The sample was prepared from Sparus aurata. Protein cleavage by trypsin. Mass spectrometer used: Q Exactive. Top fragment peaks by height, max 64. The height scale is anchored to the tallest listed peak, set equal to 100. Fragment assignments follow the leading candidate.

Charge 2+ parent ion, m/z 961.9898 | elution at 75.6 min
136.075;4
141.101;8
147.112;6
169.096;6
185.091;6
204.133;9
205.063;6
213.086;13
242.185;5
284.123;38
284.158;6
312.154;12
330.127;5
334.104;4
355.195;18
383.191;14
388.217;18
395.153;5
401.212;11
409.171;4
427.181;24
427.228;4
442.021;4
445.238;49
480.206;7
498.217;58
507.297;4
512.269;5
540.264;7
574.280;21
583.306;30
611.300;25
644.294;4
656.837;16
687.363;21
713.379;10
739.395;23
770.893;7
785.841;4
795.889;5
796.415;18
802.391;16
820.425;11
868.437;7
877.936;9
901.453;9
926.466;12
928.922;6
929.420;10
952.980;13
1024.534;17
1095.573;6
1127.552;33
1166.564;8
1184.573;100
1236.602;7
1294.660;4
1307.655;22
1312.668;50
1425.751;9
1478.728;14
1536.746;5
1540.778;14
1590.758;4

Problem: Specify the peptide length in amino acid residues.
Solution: Length: 19 residues.

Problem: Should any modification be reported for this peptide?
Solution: None to report.

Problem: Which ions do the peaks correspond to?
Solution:
mz,ion
147.112,y(1)
204.133,y(2)
388.217,y(4)
445.238,y(5)
574.280,y(6)
687.363,y(7)
802.391,y(8)
901.453,y(9)
1127.552,y(11)
1184.573,y(12)
1312.668,y(13)
656.837,y(13)^2
1425.751,y(14)
713.379,y(14)^2
1540.778,y(15)
770.893,y(15)^2
820.425,y(16)^2
877.936,y(17)^2
926.466,y(18)^2
169.096,b(2)
284.123,b(3)
383.191,b(4)
498.217,b(5)
611.300,b(6)
739.395,b(7)
796.415,b(8)
1236.602,b(12)
1478.728,b(14)
427.228,y(5)-H2O
1166.564,y(12)-H2O
1294.660,y(13)-H2O
480.206,b(5)-H2O
141.101,a(2)
355.195,a(4)
583.306,a(6)
952.980,parent-H2O^2
185.091,internal PS
213.086,internal PD
242.185,internal IK
312.154,internal PDV
330.127,internal DVD
427.181,internal PDVD
540.264,internal PDVDI

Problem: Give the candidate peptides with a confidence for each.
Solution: APDVDIKGPEVDIEGPSGK
P(correct): 99%

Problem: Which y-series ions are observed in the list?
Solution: y1, y2, y4, y5, y6, y7, y8, y9, y11, y12, y13, y14, y15, y16, y17 and y18.

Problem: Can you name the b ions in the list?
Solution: b2, b3, b4, b5, b6, b7, b8, b12 and b14.

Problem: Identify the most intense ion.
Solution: m/z 1184.573: y(12), the last 12 residues (GPEVDIEGPSGK), charge 1+.